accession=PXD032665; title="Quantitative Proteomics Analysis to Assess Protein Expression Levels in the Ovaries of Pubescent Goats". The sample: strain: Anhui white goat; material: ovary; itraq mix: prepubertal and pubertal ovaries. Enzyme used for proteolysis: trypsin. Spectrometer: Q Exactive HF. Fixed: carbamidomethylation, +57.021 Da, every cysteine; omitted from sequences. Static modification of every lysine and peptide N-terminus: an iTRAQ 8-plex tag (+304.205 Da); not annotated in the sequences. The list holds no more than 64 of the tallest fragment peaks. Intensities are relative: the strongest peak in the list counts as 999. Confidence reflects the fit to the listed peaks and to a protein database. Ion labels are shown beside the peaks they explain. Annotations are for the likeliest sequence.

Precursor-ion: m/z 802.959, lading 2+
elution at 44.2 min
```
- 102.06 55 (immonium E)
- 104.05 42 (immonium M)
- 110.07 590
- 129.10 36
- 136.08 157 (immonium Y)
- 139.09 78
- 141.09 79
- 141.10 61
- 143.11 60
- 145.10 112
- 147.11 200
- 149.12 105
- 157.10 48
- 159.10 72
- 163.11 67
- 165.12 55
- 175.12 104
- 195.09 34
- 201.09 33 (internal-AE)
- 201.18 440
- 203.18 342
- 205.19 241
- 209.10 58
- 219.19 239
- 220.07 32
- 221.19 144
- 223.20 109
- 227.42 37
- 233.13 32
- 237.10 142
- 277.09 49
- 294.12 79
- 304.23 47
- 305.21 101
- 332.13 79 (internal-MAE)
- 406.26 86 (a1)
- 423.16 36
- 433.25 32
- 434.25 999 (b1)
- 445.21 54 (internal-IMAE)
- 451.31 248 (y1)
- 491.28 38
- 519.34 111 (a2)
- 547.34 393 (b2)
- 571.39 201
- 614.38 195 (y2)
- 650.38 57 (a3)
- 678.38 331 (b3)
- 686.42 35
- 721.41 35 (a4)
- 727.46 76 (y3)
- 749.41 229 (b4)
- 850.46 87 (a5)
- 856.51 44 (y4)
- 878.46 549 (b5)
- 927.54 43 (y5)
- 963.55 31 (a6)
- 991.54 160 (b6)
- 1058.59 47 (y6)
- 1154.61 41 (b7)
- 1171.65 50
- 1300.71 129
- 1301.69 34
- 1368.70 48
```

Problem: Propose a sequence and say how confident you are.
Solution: EIMAEIYK, 99%

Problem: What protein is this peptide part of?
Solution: Cathepsin B (A0A8C2NN98), residues 238 to 245 (not unique: other genes encoding it, 3).